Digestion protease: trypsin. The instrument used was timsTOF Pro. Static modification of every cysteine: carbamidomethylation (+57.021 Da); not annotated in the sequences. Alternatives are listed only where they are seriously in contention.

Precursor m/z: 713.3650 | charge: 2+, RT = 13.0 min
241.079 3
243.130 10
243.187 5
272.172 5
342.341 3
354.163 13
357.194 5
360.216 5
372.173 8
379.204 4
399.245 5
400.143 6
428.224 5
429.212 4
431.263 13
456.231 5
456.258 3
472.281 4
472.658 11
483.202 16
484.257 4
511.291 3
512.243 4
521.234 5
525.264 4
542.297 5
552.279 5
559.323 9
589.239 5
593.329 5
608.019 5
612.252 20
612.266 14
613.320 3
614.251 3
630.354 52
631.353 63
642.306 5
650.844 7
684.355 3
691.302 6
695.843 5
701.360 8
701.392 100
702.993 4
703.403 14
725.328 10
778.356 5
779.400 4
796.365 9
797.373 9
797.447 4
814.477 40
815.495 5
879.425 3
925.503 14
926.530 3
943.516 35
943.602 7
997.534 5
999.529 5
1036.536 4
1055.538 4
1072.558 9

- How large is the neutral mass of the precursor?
  1424.715 Da, from (m/z − 1.00728) × 2.

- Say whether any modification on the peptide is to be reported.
  Reportable modification: yes; cyclisation to pyroglutamate on the N-terminus.

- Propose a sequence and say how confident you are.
  1. [-17.0265]-QELEELAAQANVK: high, 99%

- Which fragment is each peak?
  b2: 241.079
b3: 354.163
int ELE: 372.173
y4: 431.263
b4: 483.202
y5-NH3: 542.297
y5: 559.323
y11++: 593.329
b5: 612.252
y6-NH3: 613.320
y6: 630.354
y7-NH3: 684.355
y7: 701.392
b6: 725.328
b7-H2O: 778.356
b7: 796.365
y8-NH3: 797.447
y8: 814.477
y9-H2O: 925.503
y9: 943.516
y10-NH3: 1055.538
y10: 1072.558

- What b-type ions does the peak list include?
  b2, b3, b4, b5, b6 and b7.

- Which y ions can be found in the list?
  y4, y5, y6, y7, y8, y9, y10 and y11.

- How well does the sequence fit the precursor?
  Calculation gives m/z 713.3646, hence an error of +0.5 ppm.